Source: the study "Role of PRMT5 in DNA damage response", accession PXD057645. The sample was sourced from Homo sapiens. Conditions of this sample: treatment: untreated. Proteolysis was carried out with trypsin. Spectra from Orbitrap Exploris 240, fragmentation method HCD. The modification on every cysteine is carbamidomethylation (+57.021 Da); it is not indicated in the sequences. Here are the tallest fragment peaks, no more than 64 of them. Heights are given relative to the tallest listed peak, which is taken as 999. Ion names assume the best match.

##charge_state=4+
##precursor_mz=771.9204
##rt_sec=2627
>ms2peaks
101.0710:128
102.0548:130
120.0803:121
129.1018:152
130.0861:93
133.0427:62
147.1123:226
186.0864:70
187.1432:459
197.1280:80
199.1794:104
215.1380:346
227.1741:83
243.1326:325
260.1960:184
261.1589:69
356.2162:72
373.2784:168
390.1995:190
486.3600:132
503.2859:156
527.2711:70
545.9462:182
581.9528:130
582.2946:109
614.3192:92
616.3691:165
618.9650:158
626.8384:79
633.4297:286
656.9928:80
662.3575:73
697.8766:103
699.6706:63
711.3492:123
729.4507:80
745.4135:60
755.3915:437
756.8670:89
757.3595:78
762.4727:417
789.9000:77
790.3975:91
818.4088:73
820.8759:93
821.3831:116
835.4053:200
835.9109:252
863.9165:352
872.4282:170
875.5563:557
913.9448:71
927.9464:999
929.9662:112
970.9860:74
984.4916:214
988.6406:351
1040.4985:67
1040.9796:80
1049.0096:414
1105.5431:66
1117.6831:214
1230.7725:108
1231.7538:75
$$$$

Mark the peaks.
147.1123 y1; 260.1960 y2; 373.2784 y3; 187.1432 y3++; 486.3600 y4; 633.4297 y5; 762.4727 y6; 875.5563 y7; 988.6406 y8; 1117.6831 y9; 1230.7725 y10; 215.1380 b2; 614.3192 b6; 626.8384 b11++; 662.3575 b12++; 697.8766 b13++; 755.3915 b14++; 835.4053 b15++; 863.9165 b16++; 927.9464 b17++; 618.9650 b17+++; 984.4916 b18++; 1049.0096 b19++; 699.6706 b19+++; 1105.5431 b20++; 129.1018 y1-H2O; 130.0861 y1-NH3; 197.1280 b2-H2O; 1040.4985 b19-NH3++; 186.0864 internal GQ; 199.1794 internal IL-CO; 227.1741 internal IL; 243.1326 internal LE; 261.1589 internal FL; 356.2162 internal LEI; 390.1995 internal LEF; 503.2859 internal ILEF; 101.0710 Q immonium; 102.0548 E immonium; 120.0803 F immonium; 133.0427 C(cam) immonium; 835.9109 b15++ isotope

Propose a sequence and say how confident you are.
TLEGGRKPLHYAADCGQLEILEFLLLK
Match probability: 99%

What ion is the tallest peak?
For m/z 927.9464, the assignment is b17++: the first 17 residues (TLEGGRKPLHYAADCGQ), charge 2+.

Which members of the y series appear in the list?
y1, y2, y3, y4, y5, y6, y7, y8, y9 and y10.

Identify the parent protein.
Myotrophin (MTPN, P58546), residues 31 to 57.

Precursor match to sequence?
Computed m/z 771.9192, giving +1.5 ppm error.